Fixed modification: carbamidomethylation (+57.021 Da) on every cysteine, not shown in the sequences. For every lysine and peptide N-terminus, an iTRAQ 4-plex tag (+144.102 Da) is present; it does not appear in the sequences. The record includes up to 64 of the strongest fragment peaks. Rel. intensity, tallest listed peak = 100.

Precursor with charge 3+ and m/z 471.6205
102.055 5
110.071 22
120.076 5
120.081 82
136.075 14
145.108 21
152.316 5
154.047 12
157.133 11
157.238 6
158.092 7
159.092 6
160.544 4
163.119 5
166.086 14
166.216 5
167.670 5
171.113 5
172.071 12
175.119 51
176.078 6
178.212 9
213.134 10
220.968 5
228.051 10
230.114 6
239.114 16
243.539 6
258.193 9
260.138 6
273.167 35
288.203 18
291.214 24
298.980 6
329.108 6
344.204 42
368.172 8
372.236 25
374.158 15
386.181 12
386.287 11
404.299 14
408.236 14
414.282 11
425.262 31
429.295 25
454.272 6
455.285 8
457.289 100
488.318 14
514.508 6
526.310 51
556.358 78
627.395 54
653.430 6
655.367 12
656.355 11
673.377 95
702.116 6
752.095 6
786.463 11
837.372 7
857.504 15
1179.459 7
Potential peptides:
* QALVAIFTHLR (confidence 99%)
Modified residues: only the fixed ones
Theoretical neutral mass: 1411.8422 Da
Bonds covered: 10 of 10
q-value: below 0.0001
From protein: Cytoplasmic dynein 1 heavy chain 1 (Dync1h1, Q9JHU4)
Precursor neutral mass: 1411.840 Da
Order not fixed by the main ion series: none
Matched peaks:
102.055 5 none
110.071 22 imm(H)
120.076 5 none
120.081 82 imm(F)
136.075 14 none
145.108 21 tag ion
152.316 5 none
154.047 12 none
157.133 11 none
157.238 6 none
158.092 7 y1-NH3
159.092 6 none
160.544 4 none
163.119 5 none
166.086 14 none
166.216 5 none
167.670 5 none
171.113 5 internal VA
172.071 12 none
175.119 51 y1
176.078 6 none
178.212 9 none
213.134 10 y3²⁺
220.968 5 none
228.051 10 none
230.114 6 none
239.114 16 internal TH
243.539 6 none
258.193 9 none
260.138 6 none
273.167 35 b1
288.203 18 y2
291.214 24 none
298.980 6 none
329.108 6 none
344.204 42 b2
368.172 8 internal FTH-H2O
372.236 25 none
374.158 15 none
386.181 12 internal FTH
386.287 11 none
404.299 14 none
408.236 14 y3-NH3
414.282 11 none
425.262 31 y3
429.295 25 a3
454.272 6 none
455.285 8 none
457.289 100 b3
488.318 14 none
514.508 6 none
526.310 51 y4
556.358 78 b4
627.395 54 b5
653.430 6 none
655.367 12 y5-H2O
656.355 11 y5-NH3
673.377 95 y5
702.116 6 none
752.095 6 none
786.463 11 y6
837.372 7 none
857.504 15 y7
1179.459 7 none

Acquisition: The sample was taken from Mus musculus. Recorded for this sample: material: sperm; itraq mix: Cmtm4 knockout and wild type. Protease: trypsin. The experiment used Q Exactive as its mass spectrometer.